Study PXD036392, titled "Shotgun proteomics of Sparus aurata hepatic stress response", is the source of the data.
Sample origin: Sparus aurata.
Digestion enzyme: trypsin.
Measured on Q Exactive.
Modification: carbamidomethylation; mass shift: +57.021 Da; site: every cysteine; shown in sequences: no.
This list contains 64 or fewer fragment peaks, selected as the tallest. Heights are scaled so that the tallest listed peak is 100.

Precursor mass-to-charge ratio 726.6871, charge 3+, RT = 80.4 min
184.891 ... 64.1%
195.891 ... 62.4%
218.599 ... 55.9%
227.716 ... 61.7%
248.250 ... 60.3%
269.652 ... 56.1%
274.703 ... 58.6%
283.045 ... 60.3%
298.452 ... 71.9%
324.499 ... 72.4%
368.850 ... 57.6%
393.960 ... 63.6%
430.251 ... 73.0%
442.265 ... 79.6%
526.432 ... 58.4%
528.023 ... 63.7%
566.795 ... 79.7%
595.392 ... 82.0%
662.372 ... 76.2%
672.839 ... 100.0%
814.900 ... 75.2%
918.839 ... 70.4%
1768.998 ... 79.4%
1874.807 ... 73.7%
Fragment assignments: 430.251 y7^2+ | 566.795 y10^2+ | 672.839 y12^2+ | 814.900 y14^2+
Putative IDs:
  LYDSAFHPDTGDRMNLIGR 0.60
  another sequence or form 0.40